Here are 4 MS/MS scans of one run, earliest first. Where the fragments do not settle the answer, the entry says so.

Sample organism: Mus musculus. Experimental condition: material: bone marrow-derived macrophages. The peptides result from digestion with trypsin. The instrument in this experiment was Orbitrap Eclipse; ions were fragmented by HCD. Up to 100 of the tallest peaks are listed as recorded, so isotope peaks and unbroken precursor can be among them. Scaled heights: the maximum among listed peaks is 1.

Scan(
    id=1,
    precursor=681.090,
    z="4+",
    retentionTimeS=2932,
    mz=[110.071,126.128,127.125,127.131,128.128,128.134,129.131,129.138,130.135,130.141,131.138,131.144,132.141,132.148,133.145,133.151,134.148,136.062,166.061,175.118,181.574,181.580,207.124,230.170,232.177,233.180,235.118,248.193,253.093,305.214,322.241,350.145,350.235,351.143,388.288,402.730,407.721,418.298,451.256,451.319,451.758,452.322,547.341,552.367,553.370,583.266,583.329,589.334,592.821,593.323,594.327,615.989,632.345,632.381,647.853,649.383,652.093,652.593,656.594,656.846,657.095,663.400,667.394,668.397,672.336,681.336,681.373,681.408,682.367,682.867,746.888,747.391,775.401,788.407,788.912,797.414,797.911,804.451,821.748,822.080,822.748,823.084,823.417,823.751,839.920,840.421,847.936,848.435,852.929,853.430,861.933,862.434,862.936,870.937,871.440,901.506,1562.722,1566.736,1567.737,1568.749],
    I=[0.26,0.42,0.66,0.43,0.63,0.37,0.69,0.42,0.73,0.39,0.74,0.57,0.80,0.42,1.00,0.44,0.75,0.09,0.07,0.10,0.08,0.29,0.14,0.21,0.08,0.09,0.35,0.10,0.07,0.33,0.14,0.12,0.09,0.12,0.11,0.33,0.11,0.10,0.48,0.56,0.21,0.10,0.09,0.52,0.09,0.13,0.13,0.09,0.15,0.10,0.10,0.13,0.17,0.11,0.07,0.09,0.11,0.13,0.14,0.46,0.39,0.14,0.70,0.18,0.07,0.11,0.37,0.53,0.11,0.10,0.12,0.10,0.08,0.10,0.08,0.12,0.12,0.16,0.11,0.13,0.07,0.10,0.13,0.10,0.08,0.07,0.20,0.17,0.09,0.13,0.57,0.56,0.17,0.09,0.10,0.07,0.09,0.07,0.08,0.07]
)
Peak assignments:
- y_1 +K[+304.2071], 451.319
- y_2 +T, 552.367
- y_3 +D, 667.394
- y_4 +H, 804.451
- y_4++, 402.730
- y_5 +P, 901.506
- y_5++, 451.256
- b_1 +[+304.2071]-I, 418.298
- b_2 +E, 547.341
- b_8++, 647.853
- y_3-H2O, 649.383
- b_10-H3PO4++, 746.888
- b_11-H3PO4++, 797.414
- b_12-H3PO4++, 861.933
- prec-H3PO4++++, 656.594
- internal PHD, 350.145
- imm H, 110.071
- intact tag, 305.214
- reporter, 126.128
- reporter, 127.125
- reporter, 127.131
- reporter, 128.128
- reporter, 128.134
- reporter, 129.131
- reporter, 129.138
- reporter, 130.135
- reporter, 130.141
- reporter, 131.138
- reporter, 131.144
- reporter, 132.141
- reporter, 132.148
- reporter, 133.145
- reporter, 133.151
- reporter, 134.148
- y_5++ isotope, 451.758
- y_1 isotope, 452.322
- y_2 isotope, 553.370
- y_3 isotope, 668.397
- b_10-H3PO4++ isotope, 747.391
- b_11-H3PO4++ isotope, 797.911
- b_12-H3PO4++ isotope, 862.434
- b_12-H3PO4++ 2nd isotope, 862.936
Best hit: [+304.2071]-IETAQRQYS[+79.9663]ETEPHDTK[+304.2071], probability 0.85; alternatively [+304.2071]-IETAQRQYSET[+79.9663]EPHDTK[+304.2071], probability 0.10
The doubt is over which residue is modified.

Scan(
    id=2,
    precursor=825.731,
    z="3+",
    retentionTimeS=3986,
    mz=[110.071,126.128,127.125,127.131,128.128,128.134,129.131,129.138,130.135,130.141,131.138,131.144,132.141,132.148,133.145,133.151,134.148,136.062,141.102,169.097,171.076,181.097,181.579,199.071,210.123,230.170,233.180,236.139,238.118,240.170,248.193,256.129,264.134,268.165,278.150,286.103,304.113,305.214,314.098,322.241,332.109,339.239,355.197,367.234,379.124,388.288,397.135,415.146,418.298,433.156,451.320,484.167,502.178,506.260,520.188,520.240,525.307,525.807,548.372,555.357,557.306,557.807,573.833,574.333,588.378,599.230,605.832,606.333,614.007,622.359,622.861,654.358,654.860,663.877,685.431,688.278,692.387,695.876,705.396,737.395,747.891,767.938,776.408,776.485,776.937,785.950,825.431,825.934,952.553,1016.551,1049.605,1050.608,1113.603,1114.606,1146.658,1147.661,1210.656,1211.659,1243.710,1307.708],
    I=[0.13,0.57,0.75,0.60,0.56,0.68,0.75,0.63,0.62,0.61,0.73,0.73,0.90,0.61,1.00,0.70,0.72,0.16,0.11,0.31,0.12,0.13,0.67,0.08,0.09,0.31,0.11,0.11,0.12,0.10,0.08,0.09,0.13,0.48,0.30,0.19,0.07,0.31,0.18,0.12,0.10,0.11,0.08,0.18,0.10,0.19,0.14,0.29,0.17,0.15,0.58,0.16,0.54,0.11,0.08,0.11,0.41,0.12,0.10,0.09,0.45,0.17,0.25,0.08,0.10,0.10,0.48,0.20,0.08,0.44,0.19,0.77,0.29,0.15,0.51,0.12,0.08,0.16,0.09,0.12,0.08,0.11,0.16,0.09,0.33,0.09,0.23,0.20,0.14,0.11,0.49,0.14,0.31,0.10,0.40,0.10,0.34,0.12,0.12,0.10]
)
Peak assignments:
- y_1 +K[+304.2071], 451.320
- y_2 +H, 588.378
- y_3 +P, 685.431
- y_6 +PSM[+15.9949], 1016.551
- y_7 +P, 1113.603
- y_7++, 557.306
- y_8 +P, 1210.656
- y_8++, 605.832
- y_9 +P, 1307.708
- y_9++, 654.358
- b_3 +[+42.0106]-SSD, 332.109
- b_4 +T, 433.156
- b_5 +S, 520.188
- b_7 +PA, 688.278
- y_6-CH4SO, 952.553
- y_7-CH4SO, 1049.605
- y_7-CH4SO++, 525.307
- y_8-CH4SO, 1146.658
- y_8-CH4SO++, 573.833
- y_9-CH4SO, 1243.710
- y_9-CH4SO++, 622.359
- y_10-H3PO4++, 695.876
- b_2-H2O, 199.071
- b_3-H2O, 314.098
- b_4-H2O, 415.146
- b_5-H2O, 502.178
- b_6-H2O, 599.230
- a_3, 304.113
- internal SPA-H2O, 238.118
- internal SPA, 256.129
- internal PAV, 268.165
- internal SPAV, 355.197
- internal PAVV, 367.234
- imm H, 110.071
- intact tag, 305.214
- reporter, 126.128
- reporter, 127.125
- reporter, 127.131
- reporter, 128.128
- reporter, 128.134
- reporter, 129.131
- reporter, 129.138
- reporter, 130.135
- reporter, 130.141
- reporter, 131.138
- reporter, 131.144
- reporter, 132.141
- reporter, 132.148
- reporter, 133.145
- reporter, 133.151
- reporter, 134.148
- y_7-CH4SO++ isotope, 525.807
- y_7++ isotope, 557.807
- y_8-CH4SO++ isotope, 574.333
- y_8++ isotope, 606.333
- y_9-CH4SO++ isotope, 622.861
- y_9++ isotope, 654.860
- y_7-CH4SO isotope, 1050.608
- y_7 isotope, 1114.606
- y_8-CH4SO isotope, 1147.661
- y_8 isotope, 1211.659
Best hit: [+42.0106]-SSDTSPAVVTT[+79.9663]PPPPSM[+15.9949]PHK[+304.2071], probability 0.95

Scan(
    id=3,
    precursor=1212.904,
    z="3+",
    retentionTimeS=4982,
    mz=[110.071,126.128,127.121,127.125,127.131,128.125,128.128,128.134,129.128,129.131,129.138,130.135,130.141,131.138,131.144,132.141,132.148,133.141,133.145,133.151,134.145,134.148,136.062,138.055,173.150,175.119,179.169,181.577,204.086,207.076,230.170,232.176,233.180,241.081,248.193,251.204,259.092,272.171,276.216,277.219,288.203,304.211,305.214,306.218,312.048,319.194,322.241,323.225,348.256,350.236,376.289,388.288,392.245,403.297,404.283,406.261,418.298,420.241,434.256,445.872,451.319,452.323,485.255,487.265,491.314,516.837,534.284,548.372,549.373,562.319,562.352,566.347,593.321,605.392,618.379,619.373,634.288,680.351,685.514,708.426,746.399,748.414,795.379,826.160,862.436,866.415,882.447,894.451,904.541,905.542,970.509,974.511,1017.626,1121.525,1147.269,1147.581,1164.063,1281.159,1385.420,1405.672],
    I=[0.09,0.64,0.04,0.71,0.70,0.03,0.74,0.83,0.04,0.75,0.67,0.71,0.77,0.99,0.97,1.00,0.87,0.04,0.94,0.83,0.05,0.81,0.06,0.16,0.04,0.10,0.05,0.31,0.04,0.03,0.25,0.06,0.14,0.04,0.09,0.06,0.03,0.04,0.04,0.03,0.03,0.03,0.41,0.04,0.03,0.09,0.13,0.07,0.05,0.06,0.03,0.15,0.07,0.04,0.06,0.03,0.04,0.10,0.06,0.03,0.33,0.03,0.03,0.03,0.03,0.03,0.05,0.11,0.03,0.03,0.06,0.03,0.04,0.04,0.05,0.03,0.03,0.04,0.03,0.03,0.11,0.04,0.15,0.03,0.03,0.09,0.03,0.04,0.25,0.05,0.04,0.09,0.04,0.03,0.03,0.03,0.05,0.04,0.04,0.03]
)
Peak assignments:
- y_1 +K[+304.2071], 451.319
- y_3 +EQ, 708.426
- y_5 +PV, 904.541
- y_6 +I, 1017.626
- b_1 +[+304.2071]-S, 392.245
- b_3 +NS, 593.321
- b_4 +S, 680.351
- b_5 +D, 795.379
- b_6 +A, 866.415
- y_2-NH3, 562.352
- intact tag, 305.214
- reporter, 126.128
- reporter, 127.121
- reporter, 127.125
- reporter, 127.131
- reporter, 128.125
- reporter, 128.128
- reporter, 128.134
- reporter, 129.128
- reporter, 129.131
- reporter, 129.138
- reporter, 130.135
- reporter, 130.141
- reporter, 131.138
- reporter, 131.144
- reporter, 132.141
- reporter, 132.148
- reporter, 133.141
- reporter, 133.145
- reporter, 133.151
- reporter, 134.145
- reporter, 134.148
- intact tag isotope, 306.218
- y_1 isotope, 452.323
- y_5 isotope, 905.542
Best hit: [+304.2071]-SNSSDAPGEES[+79.9663]S[+79.9663]SETEK[+304.2071]EIPVEQK[+304.2071], probability 0.25; alternatively [+304.2071]-SNSSDAPGEES[+79.9663]SS[+79.9663]ETEK[+304.2071]EIPVEQK[+304.2071], probability 0.20; alternatively [+304.2071]-SNSSDAPGEESS[+79.9663]S[+79.9663]ETEK[+304.2071]EIPVEQK[+304.2071], probability 0.15; alternatively [+304.2071]-SNSSDAPGEES[+79.9663]SSET[+79.9663]EK[+304.2071]EIPVEQK[+304.2071], probability 0.10
The doubt is over which residue is modified.

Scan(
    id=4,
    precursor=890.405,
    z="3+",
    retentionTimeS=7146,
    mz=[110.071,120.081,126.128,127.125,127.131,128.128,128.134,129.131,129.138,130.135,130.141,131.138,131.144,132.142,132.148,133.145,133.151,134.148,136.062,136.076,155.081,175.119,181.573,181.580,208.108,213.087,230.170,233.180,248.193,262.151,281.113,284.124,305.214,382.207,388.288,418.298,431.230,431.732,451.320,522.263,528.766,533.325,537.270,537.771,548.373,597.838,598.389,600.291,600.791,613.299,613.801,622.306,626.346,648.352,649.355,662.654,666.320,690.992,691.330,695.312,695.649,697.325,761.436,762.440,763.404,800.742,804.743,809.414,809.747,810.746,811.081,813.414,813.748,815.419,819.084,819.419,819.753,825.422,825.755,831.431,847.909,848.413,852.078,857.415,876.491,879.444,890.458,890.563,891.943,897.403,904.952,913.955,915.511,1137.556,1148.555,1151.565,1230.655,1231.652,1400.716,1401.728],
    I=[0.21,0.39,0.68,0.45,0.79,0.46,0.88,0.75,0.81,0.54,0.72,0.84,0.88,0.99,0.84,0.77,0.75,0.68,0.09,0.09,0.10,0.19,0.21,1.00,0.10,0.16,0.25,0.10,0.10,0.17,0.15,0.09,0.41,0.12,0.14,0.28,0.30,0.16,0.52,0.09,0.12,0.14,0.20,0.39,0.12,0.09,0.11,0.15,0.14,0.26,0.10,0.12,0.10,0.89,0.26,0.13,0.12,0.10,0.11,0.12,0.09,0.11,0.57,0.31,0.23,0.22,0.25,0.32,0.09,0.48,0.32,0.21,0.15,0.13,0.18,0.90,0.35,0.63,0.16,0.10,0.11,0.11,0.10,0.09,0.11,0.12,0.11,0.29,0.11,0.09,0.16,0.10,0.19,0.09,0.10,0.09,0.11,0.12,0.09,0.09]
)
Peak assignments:
- y_1 +R, 175.119
- y_2 +S, 262.151
- b_1 +[+304.2071]-I, 418.298
- b_2 +D, 533.325
- b_3 +D, 648.352
- b_4 +I, 761.436
- b_6 +PG, 915.511
- b_9 +LSD, 1230.655
- y_8-H3PO4++, 431.230
- y_10-H3PO4++, 537.270
- b_11-H3PO4, 1400.716
- intact tag, 305.214
- reporter, 126.128
- reporter, 127.125
- reporter, 127.131
- reporter, 128.128
- reporter, 128.134
- reporter, 129.131
- reporter, 129.138
- reporter, 130.135
- reporter, 130.141
- reporter, 131.138
- reporter, 131.144
- reporter, 132.142
- reporter, 132.148
- reporter, 133.145
- reporter, 133.151
- reporter, 134.148
- y_8-H3PO4++ isotope, 431.732
- b_3 isotope, 649.355
- b_4 isotope, 762.440
- b_9 isotope, 1231.652
- b_11-H3PO4 isotope, 1401.728
Best hit: [+304.2071]-IDDIPGLSDTS[+79.9663]PDLS[+79.9663]SRSSSR, probability 0.25; alternatively [+304.2071]-IDDIPGLSDTS[+79.9663]PDLSS[+79.9663]RSSSR, probability 0.20; alternatively [+304.2071]-IDDIPGLSDTS[+79.9663]PDLSSRSS[+79.9663]SR, probability 0.20; alternatively [+304.2071]-IDDIPGLSDTS[+79.9663]PDLSSRS[+79.9663]SSR, probability 0.15
The doubt is over which residue is modified.